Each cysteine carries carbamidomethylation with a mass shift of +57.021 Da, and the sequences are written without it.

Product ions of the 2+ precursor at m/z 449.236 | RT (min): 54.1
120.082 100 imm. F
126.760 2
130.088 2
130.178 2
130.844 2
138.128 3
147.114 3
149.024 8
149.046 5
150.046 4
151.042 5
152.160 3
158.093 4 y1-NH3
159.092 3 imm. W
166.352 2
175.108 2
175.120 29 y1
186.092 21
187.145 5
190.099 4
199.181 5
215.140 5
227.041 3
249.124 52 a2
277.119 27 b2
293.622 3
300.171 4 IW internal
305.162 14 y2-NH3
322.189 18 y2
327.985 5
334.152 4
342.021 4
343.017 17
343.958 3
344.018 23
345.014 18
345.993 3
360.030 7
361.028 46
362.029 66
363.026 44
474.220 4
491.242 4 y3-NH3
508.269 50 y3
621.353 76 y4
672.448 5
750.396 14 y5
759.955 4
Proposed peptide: FEIWFR - 0.90; else FELWFR - 0.10
These differ only by I and L, which have the same mass.
Modifications: none | Calculated monoisotopic mass: 896.4545 Da | Intensity explained: 54% | Bond coverage: 5 of 5 | Neutral mass: 896.457 Da | Order taken from the database: none

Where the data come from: Derived from Homo sapiens. The digest was prepared with trypsin. Fragmentation was carried out by HCD.